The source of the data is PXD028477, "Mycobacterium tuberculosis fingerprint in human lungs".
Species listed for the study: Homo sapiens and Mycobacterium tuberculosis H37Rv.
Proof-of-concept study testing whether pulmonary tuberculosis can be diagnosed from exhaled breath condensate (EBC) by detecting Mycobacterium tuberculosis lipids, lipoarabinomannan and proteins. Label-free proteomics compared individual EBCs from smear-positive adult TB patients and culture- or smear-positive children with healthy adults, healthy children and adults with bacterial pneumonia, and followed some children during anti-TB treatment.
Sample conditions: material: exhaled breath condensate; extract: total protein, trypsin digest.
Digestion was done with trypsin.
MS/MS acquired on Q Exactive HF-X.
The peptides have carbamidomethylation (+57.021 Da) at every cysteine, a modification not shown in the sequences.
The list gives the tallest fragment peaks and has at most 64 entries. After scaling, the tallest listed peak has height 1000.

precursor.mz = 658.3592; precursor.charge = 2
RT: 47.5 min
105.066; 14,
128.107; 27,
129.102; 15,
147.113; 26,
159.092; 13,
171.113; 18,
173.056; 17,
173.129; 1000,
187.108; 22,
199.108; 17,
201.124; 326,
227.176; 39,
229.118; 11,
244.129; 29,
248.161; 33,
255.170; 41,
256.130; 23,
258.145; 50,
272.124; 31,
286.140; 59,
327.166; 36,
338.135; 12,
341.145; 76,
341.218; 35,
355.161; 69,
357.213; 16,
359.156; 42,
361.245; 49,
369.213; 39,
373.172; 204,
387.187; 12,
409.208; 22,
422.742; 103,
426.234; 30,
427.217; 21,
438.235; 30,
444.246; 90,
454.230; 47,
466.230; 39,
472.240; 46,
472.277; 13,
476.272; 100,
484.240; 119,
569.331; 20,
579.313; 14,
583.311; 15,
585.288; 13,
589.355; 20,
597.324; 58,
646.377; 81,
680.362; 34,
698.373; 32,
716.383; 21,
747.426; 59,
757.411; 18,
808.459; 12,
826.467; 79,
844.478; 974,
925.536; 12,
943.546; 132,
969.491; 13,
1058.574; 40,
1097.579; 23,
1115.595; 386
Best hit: SIGDVPTGIDLTK (99%)
Mods: none
Chemical formula: C57H98N14O21
Error: +0.6 ppm
Share of listed intensity explained: 86%
Bonds covered: 11 of 12
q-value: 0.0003
Measured neutral mass: 1314.704 Da
What each peak is:
147.113  y1+
248.161  y2+
361.245  y3+
476.272  y4+
589.355  y5+
646.377  y6+
747.426  y7+
844.478  y8+
422.742  y8++
943.546  y9+
472.277  y9++
1058.574  y10+
1115.595  y11+
201.124  b2+
258.145  b3+
373.172  b4+
472.240  b5+
129.102  y1-H2O+
826.467  y8-H2O+
925.536  y9-H2O+
1097.579  y11-H2O+
355.161  b4-H2O+
454.230  b5-H2O+
173.129  a2+
444.246  a5+
171.113  internal-IG
173.056  internal-GD
199.108  internal-PT
229.118  internal-ID
256.130  internal-PTG
272.124  internal-GDV
286.140  internal-IGD
369.213  internal-PTGI
387.187  internal-TGID
484.240  internal-PTGID
597.324  internal-PTGIDL